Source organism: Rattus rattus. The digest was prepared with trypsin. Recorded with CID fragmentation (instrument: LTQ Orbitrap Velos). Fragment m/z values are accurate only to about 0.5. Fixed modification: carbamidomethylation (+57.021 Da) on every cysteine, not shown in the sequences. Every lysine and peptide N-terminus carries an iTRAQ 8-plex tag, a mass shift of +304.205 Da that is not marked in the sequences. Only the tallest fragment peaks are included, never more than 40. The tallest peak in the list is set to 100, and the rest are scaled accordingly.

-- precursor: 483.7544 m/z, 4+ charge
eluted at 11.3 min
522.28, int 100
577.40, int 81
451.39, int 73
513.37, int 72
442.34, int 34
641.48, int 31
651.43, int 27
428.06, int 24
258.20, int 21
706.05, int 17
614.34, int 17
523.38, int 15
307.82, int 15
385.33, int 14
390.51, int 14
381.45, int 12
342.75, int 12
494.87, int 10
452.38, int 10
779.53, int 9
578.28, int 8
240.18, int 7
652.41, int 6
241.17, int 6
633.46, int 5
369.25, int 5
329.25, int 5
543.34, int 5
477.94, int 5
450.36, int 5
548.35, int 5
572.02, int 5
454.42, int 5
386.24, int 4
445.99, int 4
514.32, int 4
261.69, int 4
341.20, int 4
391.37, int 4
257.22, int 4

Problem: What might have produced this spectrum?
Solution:
- HGDPGDAAQQEAK (firm, 99%)

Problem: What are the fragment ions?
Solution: y1 (451.39), y2 (522.28), y2 2+ (261.69), y3 (651.43), y4 (779.53), y4 2+ (390.51), y5 2+ (454.42), b3 (614.34), b3 2+ (307.82), b7 2+ (477.94), b8 2+ (513.37), b9 2+ (577.40), b10 2+ (641.48), b11 2+ (706.05), y3-H2O (633.46), b1 or b6 2+ (442.34), y1 isotope (452.38), y2 isotope (523.38), y3 isotope (652.41)